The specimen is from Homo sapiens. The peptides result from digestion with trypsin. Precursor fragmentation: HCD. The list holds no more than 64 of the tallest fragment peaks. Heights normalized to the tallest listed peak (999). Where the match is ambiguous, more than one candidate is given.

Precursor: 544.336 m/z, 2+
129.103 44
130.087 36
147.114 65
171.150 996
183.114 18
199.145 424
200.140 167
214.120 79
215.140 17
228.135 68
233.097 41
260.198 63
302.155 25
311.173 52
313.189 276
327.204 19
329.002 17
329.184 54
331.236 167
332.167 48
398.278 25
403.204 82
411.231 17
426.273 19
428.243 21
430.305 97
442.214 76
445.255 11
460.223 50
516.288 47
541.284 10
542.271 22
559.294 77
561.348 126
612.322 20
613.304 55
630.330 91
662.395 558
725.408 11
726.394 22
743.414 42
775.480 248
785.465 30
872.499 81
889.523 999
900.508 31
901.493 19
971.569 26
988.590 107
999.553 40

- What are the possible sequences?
  VVNITMVALK (confidence 0.99)

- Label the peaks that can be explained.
  129.103: y1-H2O; 130.087: y1-NH3; 147.114: y1; 171.150: a2; 199.145: b2; 200.140: internal NI-CO; 214.120: internal VN; 215.140: internal IT; 228.135: internal NI; 233.097: internal TM; 260.198: y2; 302.155: internal MVA; 311.173: internal NIT-H2O; 313.189: b3; 327.204: internal VNI; 329.184: internal NIT; 331.236: y3; 332.167: internal TMV; 398.278: a4; 403.204: internal TMVA; 426.273: b4; 430.305: y4; 460.223: internal NITM; 561.348: y5; 662.395: y6; 775.480: y7; 872.499: y8-NH3; 889.523: y8; 971.569: y9-NH3; 988.590: y9

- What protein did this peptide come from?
  Trem-like transcript 2 protein (TREML2, Q5T2D2), residues 87 to 96.

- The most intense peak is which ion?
  mz=889.523; ion=y8; description=the last 8 residues (NITMVALK), charge 1+